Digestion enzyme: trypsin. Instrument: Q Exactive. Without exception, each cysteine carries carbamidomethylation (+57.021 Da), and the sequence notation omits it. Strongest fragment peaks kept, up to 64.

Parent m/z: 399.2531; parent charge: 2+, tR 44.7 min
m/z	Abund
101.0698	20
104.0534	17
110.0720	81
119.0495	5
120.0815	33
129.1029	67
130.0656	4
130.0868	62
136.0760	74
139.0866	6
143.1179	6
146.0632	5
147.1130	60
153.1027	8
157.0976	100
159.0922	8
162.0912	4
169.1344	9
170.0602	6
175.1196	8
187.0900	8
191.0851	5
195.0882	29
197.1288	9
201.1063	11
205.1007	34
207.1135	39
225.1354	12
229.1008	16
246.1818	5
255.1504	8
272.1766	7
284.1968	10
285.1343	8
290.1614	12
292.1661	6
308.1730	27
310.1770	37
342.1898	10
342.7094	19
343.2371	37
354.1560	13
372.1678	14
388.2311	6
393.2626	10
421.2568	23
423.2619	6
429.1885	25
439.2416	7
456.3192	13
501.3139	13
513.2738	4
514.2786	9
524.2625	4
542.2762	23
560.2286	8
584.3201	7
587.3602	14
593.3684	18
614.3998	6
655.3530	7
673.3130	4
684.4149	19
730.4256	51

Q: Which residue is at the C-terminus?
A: K (lysine).

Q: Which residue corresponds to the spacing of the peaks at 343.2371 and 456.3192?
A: The spacing comes out at 113.0821. That corresponds to leucine or isoleucine (L/I), residue mass 113.0841.

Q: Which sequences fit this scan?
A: IPMLPVK
Confidence: confident
Close rivals: -

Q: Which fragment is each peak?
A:
y1: 147.11
y2: 246.18
y3: 343.24
y4: 456.32
y5: 587.36
y6: 684.41
y6²⁺: 342.71
b3: 342.19
y1-H2O: 129.10
y1-NH3: 130.09
int PMLP: 439.24
Imm-M: 104.05

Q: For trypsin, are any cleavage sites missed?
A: Zero.

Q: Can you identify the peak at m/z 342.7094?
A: The m/z 342.7094 peak is y6²⁺, meaning the last 6 residues (PMLPVK), charge 2+.

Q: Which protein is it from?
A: DUF1667 domain-containing protein (FUT82_04430, A0A0B7GXR5, Treponema phagedenis), residues 60 to 66.

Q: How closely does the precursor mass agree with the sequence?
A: Error +4.5 ppm vs. calculated m/z 399.2513.